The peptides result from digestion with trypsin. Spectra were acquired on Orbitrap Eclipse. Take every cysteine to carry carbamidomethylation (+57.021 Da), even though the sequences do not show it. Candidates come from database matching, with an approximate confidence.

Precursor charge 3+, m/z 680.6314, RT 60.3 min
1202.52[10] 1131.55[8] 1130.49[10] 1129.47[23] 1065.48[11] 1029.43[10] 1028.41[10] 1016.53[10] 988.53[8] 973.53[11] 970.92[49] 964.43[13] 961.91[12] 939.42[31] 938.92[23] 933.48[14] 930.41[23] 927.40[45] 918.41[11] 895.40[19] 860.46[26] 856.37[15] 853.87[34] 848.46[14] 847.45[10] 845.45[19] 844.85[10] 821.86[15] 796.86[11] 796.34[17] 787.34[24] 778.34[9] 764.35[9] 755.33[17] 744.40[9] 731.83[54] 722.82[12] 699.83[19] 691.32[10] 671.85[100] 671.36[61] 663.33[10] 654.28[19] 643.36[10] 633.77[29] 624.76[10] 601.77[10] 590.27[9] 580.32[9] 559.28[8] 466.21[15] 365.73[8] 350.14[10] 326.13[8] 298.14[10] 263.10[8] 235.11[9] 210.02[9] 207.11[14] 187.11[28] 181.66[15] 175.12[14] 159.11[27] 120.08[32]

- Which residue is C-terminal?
  Arginine, written R.

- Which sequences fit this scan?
  1. VSFDEPVHTGDTTGMGSM(ox)R	0.95

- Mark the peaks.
  y14++ at 731.83, y18++ at 970.92, y17++ at 927.40, y16++ at 853.87, immonium F at 120.08, y12++ at 633.77, b2 at 187.11, a2 at 159.11, y15-H2O++ at 787.34, y11 at 1129.47, y17-CH4SO++ at 895.40, y14-CH4SO++ at 699.83, y6 at 654.28, y15++ at 796.34, y7 at 755.33, y4 at 466.21, y8 at 856.37, y16-CH4SO++ at 821.86, int SF-CO at 207.11, y1 at 175.12, y14-H2O++ at 722.82, y18-H2O++ at 961.91, y17-H2O++ at 918.41, y11-CH4SO at 1065.48, y12-H2O++ at 624.76, int SFD at 350.14, y16-H2O++ at 844.85, y10 at 1028.41, y12-CH4SO++ at 601.77, int SF at 235.11, y15-CH4SO++ at 764.35, y6-CH4SO at 590.27, int FD at 263.10

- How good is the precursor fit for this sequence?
  With a calculated m/z of 680.6314, the error comes to 0.0 ppm.

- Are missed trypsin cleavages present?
  No site was missed.

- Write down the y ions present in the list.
  y1, y4, y6, y7, y8, y10, y11, y12, y14, y15, y16, y17 and y18.

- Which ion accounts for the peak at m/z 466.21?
  The peak at m/z 466.21 is assigned to y4, which represents the last 4 residues (GSMR), charge 1+.